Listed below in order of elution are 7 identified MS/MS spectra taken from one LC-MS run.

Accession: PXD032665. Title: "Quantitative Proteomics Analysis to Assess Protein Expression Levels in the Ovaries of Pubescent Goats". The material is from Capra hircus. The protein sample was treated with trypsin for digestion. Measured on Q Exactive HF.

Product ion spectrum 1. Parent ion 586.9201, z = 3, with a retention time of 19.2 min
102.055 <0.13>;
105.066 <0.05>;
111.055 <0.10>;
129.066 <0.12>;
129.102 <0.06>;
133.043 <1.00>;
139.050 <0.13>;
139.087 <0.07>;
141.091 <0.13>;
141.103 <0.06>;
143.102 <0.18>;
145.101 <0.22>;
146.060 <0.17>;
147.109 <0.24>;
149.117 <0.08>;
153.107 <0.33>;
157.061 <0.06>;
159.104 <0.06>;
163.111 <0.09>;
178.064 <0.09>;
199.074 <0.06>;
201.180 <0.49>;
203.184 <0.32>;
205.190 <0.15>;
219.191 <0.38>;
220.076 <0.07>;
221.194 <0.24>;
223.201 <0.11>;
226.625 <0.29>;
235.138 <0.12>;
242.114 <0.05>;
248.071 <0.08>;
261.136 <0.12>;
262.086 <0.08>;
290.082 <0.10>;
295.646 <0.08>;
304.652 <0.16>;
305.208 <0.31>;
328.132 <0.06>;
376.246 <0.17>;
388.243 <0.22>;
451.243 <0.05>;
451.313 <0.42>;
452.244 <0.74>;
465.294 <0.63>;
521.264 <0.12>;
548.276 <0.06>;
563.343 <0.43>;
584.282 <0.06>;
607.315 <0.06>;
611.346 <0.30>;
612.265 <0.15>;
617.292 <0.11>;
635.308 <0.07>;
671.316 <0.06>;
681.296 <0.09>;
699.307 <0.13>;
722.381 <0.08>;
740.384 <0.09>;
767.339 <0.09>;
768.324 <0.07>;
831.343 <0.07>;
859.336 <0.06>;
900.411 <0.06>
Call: [+304.2054]-M[+15.9949]C[+57.0215]SC[+57.0215]C[+57.0215]EC[+57.0215]K[+304.2054]
Confidence: 99%
Modifications: an iTRAQ 8-plex tag on the N-terminus, oxidation on M1, carbamidomethylation on C2, carbamidomethylation on C4, carbamidomethylation on C5, carbamidomethylation on C7 and an iTRAQ 8-plex tag on K8
Backbone bonds with an ion: 7 of 7
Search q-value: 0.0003
Explained peaks: 451.313 [y1], 611.346 [y2], 740.384 [y3], 900.411 [y4], 452.244 [b1], 612.265 [b2], 699.307 [b3], 859.336 [b4], 722.381 [y3-H2O], 548.276 [b2-CH4SO], 635.308 [b3-CH4SO], 681.296 [b3-H2O], 584.282 [a2], 671.316 [a3], 831.343 [a4], 102.055 [E immonium], 133.043 [C(cam) immonium], 305.208 [cleaved tag]

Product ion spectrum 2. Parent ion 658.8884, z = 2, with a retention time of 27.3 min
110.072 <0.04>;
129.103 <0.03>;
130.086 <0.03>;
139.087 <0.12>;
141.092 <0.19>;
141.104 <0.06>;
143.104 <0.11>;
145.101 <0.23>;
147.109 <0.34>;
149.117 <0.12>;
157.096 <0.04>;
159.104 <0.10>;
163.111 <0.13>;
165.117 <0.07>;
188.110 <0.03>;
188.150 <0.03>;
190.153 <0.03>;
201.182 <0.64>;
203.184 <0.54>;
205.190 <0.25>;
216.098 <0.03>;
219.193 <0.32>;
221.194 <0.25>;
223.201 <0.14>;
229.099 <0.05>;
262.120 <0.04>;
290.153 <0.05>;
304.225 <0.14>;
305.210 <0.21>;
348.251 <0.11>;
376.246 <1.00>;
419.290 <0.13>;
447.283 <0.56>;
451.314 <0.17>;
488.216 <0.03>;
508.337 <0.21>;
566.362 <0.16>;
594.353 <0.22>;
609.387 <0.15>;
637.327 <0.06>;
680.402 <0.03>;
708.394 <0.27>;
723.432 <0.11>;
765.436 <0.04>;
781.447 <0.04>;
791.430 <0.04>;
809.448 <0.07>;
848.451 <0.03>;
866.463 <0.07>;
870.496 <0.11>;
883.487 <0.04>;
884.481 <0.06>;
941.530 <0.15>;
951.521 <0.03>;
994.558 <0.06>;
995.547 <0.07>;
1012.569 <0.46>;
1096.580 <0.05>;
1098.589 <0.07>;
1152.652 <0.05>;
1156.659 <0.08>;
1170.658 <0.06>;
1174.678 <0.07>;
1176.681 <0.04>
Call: [+304.2054]-AAFNTGK[+304.2054]
Confidence: 99%
Modifications: an iTRAQ 8-plex tag on the N-terminus and an iTRAQ 8-plex tag on K7
Backbone bonds with an ion: 6 of 6
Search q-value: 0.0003
Explained peaks: 451.314 [y1], 508.337 [y2], 609.387 [y3], 723.432 [y4], 870.496 [y5], 941.530 [y6], 376.246 [b1], 447.283 [b2], 594.353 [b3], 708.394 [b4], 809.448 [b5], 866.463 [b6], 791.430 [b5-H2O], 848.451 [b6-H2O], 348.251 [a1], 419.290 [a2], 566.362 [a3], 680.402 [a4], 781.447 [a5], 305.210 [cleaved tag]

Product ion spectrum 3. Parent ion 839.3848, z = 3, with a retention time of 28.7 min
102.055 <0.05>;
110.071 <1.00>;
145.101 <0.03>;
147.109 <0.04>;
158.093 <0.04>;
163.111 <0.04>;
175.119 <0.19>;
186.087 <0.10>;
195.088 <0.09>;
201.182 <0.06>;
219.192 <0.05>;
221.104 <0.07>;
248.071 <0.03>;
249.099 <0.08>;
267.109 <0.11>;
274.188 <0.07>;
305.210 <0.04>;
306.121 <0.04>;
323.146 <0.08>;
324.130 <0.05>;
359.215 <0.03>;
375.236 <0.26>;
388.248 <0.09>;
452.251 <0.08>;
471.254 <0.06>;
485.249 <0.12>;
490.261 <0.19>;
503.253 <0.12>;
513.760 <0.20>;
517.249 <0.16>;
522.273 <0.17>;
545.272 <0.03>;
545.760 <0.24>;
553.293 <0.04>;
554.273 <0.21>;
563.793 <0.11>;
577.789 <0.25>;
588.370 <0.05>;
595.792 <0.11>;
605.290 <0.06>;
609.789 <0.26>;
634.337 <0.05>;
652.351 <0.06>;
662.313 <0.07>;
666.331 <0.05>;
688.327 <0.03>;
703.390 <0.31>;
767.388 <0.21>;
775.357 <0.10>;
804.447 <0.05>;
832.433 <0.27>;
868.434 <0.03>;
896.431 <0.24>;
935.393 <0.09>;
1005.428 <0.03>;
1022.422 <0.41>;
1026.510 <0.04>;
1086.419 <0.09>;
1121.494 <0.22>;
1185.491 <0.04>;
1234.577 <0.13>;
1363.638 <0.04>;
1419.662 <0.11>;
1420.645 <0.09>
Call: [+304.2054]-M[+15.9949]TVDEHGQLVSC[+57.0215]SM[+15.9949]DDTVR
Confidence: 99%
Modifications: an iTRAQ 8-plex tag on the N-terminus, oxidation on M1, carbamidomethylation on C12 and oxidation on M14
Backbone bonds with an ion: 15 of 18
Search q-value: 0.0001
Explained peaks: 175.119 [y1], 274.188 [y2], 375.236 [y3], 490.261 [y4], 605.290 [y5], 1086.419 [y9], 1185.491 [y10], 452.251 [b1], 553.293 [b2], 652.351 [b3], 767.388 [b4], 896.431 [b5], 517.249 [b6^2+], 545.760 [b7^2+], 609.789 [b8^2+], 666.331 [b9^2+], 158.093 [y1-NH3], 688.327 [y6-CH4SO], 775.357 [y7-CH4SO], 935.393 [y8-CH4SO], 1022.422 [y9-CH4SO], 1121.494 [y10-CH4SO], 1234.577 [y11-CH4SO], 703.390 [b4-CH4SO], 832.433 [b5-CH4SO], 1026.510 [b7-CH4SO], 1005.428 [b15-NH3^2+], 868.434 [a5], 186.087 [int GQ], 195.088 [int HG], 248.071 [int SC[+57.0215]], 249.099 [int EH-H2O], 267.109 [int EH], 306.121 [int EHG-H2O], 323.146 [int HGQ], 324.130 [int EHG], 102.055 [E immonium], 110.071 [H immonium], 305.210 [cleaved tag]

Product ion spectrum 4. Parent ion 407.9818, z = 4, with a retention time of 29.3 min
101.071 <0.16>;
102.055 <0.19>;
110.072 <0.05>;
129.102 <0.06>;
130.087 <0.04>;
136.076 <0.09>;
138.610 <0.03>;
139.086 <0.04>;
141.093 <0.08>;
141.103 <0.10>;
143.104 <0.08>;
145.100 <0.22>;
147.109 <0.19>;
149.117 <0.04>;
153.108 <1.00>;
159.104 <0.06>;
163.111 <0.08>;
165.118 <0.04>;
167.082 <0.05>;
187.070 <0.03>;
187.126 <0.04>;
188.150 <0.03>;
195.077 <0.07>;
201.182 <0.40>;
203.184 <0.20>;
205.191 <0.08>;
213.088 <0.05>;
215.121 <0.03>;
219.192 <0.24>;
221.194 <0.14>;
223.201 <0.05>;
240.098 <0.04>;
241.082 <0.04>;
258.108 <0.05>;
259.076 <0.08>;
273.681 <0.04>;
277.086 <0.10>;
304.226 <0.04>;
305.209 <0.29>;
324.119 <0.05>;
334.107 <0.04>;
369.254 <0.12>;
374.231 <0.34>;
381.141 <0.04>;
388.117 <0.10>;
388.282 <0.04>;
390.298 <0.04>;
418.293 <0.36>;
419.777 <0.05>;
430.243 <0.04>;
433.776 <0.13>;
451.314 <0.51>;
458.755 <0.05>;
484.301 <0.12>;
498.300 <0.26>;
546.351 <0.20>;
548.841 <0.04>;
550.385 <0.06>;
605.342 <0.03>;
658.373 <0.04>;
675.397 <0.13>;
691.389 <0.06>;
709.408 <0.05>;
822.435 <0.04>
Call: [+304.2054]-LQEM[+15.9949]EGAVK[+304.2054]
Confidence: 99%
Modifications: an iTRAQ 8-plex tag on the N-terminus, oxidation on M4 and an iTRAQ 8-plex tag on K9
Backbone bonds with an ion: 6 of 8
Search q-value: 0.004
Explained peaks: 451.314 [y1], 550.385 [y2], 418.293 [b1], 546.351 [b2], 675.397 [b3], 822.435 [b4], 658.373 [b3-NH3], 390.298 [a1], 101.071 [Q immonium], 102.055 [E immonium], 305.209 [cleaved tag]

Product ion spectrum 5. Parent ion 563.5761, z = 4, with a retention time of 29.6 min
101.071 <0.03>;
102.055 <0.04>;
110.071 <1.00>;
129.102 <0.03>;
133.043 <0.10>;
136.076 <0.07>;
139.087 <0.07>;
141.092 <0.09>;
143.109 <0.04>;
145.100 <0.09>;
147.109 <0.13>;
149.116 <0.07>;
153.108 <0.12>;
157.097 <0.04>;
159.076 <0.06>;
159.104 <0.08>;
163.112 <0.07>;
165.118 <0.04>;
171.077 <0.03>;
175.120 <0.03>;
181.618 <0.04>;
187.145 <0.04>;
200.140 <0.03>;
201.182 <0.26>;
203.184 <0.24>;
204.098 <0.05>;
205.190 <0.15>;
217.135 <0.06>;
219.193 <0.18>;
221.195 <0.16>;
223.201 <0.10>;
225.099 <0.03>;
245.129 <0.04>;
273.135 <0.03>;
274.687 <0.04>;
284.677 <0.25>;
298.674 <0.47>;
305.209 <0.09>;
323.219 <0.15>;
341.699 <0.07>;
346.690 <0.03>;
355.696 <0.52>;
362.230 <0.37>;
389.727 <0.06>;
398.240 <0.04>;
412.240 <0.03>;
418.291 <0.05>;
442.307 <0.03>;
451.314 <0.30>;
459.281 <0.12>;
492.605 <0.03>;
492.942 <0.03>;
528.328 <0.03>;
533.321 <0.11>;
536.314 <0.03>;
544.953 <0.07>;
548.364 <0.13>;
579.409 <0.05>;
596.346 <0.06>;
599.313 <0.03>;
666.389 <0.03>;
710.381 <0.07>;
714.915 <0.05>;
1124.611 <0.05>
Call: [+304.2054]-GPHNIPFEGDK[+304.2054]K[+304.2054]
Confidence: 99%
Modifications: an iTRAQ 8-plex tag on the N-terminus, an iTRAQ 8-plex tag on K11 and an iTRAQ 8-plex tag on K12
Backbone bonds with an ion: 9 of 11
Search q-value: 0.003
Explained peaks: 451.314 [y1], 442.307 [y2^2+], 528.328 [y4^2+], 666.389 [y6^2+], 714.915 [y7^2+], 362.230 [b1], 459.281 [b2], 596.346 [b3], 298.674 [b3^2+], 710.381 [b4], 355.696 [b4^2+], 412.240 [b5^2+], 346.690 [b4-H2O^2+], 102.055 [E immonium], 110.071 [H immonium], 305.209 [cleaved tag]

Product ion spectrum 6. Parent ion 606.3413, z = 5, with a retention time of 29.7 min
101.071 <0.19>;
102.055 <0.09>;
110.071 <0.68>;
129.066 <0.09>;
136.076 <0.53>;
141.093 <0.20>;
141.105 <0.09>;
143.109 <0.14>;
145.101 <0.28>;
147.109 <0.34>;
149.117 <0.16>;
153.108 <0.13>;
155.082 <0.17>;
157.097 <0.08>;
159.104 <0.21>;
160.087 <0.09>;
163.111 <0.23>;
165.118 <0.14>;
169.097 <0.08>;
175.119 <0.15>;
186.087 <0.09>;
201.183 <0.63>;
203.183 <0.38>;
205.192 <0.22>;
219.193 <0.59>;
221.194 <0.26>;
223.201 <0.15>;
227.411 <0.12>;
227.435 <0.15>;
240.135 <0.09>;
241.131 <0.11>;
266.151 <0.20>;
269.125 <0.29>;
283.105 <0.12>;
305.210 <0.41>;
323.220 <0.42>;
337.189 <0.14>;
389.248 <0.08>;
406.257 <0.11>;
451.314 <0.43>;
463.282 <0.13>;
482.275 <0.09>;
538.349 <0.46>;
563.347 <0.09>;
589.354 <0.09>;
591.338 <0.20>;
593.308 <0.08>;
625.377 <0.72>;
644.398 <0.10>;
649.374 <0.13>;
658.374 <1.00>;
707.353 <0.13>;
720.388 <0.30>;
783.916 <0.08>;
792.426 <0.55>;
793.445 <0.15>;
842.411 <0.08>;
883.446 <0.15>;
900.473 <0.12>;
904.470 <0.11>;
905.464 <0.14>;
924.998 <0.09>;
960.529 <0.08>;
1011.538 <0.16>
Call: [+304.2054]-TGQEYK[+304.2054]PGNPPAAAGQNISSK[+304.2054]
Confidence: 90%
Modifications: an iTRAQ 8-plex tag on the N-terminus, an iTRAQ 8-plex tag on K6 and an iTRAQ 8-plex tag on K21
Backbone bonds with an ion: 12 of 20
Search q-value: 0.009
Explained peaks: 451.314 [y1], 538.349 [y2], 625.377 [y3], 406.257 [b1], 463.282 [b2], 591.338 [b3], 720.388 [b4], 883.446 [b5], 658.374 [b6^2+], 792.426 [b9^2+], 924.998 [b12^2+], 960.529 [b13^2+], 482.275 [y6-NH3^2+], 649.374 [b6-H2O^2+], 783.916 [b9-NH3^2+], 563.347 [a3], 240.135 [int PAA], 266.151 [int PPA], 269.125 [int PGN], 101.071 [Q immonium], 102.055 [E immonium], 136.076 [Y immonium], 305.210 [cleaved tag]

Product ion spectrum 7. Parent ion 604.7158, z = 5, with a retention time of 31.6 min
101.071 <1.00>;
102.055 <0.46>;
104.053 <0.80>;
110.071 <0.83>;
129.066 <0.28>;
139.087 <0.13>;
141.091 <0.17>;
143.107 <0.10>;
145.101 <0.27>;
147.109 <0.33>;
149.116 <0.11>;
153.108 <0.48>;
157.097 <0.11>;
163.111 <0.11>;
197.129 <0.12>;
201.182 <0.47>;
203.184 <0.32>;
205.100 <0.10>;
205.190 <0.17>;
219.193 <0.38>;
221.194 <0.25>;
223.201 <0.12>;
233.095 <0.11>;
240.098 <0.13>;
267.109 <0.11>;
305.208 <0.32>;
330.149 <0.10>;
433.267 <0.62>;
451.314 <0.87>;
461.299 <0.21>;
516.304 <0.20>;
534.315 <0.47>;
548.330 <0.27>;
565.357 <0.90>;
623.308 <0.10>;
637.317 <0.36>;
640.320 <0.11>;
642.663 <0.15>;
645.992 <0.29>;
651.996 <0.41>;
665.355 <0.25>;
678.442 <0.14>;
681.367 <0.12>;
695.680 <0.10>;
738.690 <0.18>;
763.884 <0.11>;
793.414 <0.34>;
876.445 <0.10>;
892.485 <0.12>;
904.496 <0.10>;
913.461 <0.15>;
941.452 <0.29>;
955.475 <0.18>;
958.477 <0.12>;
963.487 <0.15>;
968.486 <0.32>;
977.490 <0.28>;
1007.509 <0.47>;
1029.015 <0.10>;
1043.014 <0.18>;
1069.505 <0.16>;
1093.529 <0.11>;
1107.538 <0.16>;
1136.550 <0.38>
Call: [+304.2054]-QTMQVDEHPRPQTTMEQLNK[+304.2054]
Confidence: 99%
Modifications: an iTRAQ 8-plex tag on the N-terminus and an iTRAQ 8-plex tag on K20
Backbone bonds with an ion: 16 of 19
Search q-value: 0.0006
Explained peaks: 451.314 [y1], 565.357 [y2], 678.442 [y3], 433.267 [b1], 534.315 [b2], 665.355 [b3], 793.414 [b4], 892.485 [b5], 1007.509 [b6], 1136.550 [b7], 637.317 [b8^2+], 763.884 [b10^2+], 876.445 [b12^2+], 977.490 [b14^2+], 651.996 [b14^3+], 1043.014 [b15^2+], 695.680 [b15^3+], 1107.538 [b16^2+], 738.690 [b16^3+], 548.330 [y2-NH3], 516.304 [b2-H2O], 968.486 [b14-H2O^2+], 205.100 [int TM-CO], 233.095 [int TM], 267.109 [int EH], 681.367 [int PRPQTT], 101.071 [Q immonium], 102.055 [E immonium], 104.053 [M immonium], 110.071 [H immonium]